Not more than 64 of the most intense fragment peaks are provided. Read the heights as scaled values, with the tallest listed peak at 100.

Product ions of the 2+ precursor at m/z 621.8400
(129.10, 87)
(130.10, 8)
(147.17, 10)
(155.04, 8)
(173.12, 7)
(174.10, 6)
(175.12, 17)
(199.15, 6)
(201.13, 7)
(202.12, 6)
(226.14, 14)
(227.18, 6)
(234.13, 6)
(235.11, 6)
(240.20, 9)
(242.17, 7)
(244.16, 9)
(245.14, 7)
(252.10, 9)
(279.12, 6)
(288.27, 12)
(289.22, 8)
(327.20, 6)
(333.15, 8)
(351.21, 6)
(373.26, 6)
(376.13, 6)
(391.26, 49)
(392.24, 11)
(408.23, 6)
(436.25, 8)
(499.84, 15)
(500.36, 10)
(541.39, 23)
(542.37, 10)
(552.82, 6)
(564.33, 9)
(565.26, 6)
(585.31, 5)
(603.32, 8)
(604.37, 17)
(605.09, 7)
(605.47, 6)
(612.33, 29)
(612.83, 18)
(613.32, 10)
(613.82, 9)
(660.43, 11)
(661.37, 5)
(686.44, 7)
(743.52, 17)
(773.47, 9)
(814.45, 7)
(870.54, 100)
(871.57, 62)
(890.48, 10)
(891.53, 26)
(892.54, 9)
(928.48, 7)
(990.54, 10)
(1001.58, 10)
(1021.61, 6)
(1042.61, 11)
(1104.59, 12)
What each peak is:
175.12  y1
391.26  y3
392.24  y3 M+1
499.84  y9^2
564.33  y10^2
585.31  y5-H2O
603.32  y5
612.83  precursor-H2O^2
660.43  y6
661.37  y6 M+1
773.47  y7
870.54  y8
871.57  y8 M+1
Ranked matches:
* DEKPIGVISER | secure
Theoretical neutral mass: 1241.6616 Da
Precursor mass error: +3.1 ppm
Protein: Signal transduction protein with CBS domains (Nmar_0778, A9A5G3)
Position in protein: 41-51
Organism: Nitrosopumilus maritimus
Observed mass: 1241.665 Da

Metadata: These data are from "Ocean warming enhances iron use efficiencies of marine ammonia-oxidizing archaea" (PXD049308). Sample source (organism): Nitrosopumilus maritimus SCM1. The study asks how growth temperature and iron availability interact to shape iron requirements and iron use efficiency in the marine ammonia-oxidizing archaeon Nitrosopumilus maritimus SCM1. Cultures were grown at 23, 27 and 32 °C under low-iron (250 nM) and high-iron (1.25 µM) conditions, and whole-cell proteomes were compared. Sample details: strain: SCM1; material: whole cells; medium: trace metal clean medium with 1 mM ammonia. Proteins were subjected to digestion with trypsin. Mass spectrometer used: Orbitrap Fusion. Fragment m/z values are accurate only to about 0.5.